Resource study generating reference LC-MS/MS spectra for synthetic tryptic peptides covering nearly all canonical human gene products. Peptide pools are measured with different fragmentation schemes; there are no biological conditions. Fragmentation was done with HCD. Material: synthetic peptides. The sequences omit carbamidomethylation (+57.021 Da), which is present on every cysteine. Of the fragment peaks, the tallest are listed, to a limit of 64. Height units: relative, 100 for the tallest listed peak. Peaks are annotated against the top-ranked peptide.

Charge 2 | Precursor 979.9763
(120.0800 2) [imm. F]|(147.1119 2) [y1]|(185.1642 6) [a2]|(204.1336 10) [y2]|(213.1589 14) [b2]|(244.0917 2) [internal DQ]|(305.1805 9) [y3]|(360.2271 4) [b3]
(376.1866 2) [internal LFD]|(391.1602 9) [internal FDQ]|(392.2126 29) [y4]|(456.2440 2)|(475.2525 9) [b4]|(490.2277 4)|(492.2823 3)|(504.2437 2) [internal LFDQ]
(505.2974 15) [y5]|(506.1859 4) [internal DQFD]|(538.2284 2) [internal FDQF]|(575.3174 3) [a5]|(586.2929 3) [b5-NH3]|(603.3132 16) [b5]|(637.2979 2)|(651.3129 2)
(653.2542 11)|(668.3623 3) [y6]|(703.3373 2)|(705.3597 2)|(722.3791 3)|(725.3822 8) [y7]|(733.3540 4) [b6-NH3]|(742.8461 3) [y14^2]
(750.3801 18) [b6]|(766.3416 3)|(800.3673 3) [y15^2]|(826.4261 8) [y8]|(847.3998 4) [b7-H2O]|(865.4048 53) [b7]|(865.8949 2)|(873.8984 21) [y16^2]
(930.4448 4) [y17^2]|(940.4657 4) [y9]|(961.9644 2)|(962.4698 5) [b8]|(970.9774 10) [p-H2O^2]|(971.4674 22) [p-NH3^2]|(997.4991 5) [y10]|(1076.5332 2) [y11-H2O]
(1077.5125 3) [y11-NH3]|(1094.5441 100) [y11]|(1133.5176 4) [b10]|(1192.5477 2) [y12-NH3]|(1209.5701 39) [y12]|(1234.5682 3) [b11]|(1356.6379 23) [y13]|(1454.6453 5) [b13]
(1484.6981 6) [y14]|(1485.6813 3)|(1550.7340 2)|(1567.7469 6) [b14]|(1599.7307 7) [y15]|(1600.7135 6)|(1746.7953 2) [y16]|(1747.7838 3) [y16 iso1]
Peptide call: VLFDQFDPGNTGYISTGK, probability 99%
Elemental formula: C89H131N21O29
Error: -2.1 ppm
Share of listed intensity explained: 91%
Bond coverage: 17 of 17
Precursor neutral mass: 1957.938 Da
Residues the ladder does not order: none